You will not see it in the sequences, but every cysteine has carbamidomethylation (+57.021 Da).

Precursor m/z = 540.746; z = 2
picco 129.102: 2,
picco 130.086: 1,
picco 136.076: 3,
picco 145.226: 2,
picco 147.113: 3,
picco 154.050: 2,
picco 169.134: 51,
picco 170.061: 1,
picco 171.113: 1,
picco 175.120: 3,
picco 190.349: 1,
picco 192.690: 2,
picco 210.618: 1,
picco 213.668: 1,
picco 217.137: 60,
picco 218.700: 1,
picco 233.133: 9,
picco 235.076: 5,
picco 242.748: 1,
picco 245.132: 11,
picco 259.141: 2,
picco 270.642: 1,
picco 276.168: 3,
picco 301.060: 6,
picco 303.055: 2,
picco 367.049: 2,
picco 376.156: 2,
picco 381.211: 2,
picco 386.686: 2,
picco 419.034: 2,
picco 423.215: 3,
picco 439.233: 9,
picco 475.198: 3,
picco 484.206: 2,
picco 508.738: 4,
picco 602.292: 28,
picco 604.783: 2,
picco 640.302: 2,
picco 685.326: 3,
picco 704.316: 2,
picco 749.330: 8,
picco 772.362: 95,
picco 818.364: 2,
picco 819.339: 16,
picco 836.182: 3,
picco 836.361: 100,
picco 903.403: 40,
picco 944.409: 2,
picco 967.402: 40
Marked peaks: Imm-Y at 136.08, y1 at 175.12, a2 at 217.14, internal SM(+15.99) at 235.08, b2 at 245.13, y2-NH3 at 259.14, y2 at 276.17, y3 at 439.23, y7-H2O++ at 475.20, y7++ at 484.21, y4 at 602.29, y5-CH4SO at 685.33, y5 at 749.33, y6-CH4SO at 772.36, y6-NH3 at 819.34, y6 at 836.36, y7-CH4SO at 903.40, y7 at 967.40
Candidates, best first: {"IMSM(+15.99)YYTR": 0.99}
Calculated mass: 1079.4780 Da
Explained intensity: 78%
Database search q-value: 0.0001
Order not shown by the fragments: none

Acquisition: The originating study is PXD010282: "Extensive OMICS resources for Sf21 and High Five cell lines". Species in the dataset: Spodoptera frugiperda and Trichoplusia ni. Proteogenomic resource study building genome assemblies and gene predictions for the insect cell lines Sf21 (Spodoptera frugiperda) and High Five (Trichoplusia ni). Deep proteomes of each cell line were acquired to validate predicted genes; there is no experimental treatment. Conditions of this sample: strain: High Five; material: cells; extract: tryptic peptides, high pH reversed-phase prefractionated; method: MaxQuant Andromeda peak list, HCD FTMS. Digestion: trypsin. Where isotope peaks gave a fragment's charge, it was converted to its singly charged m/z.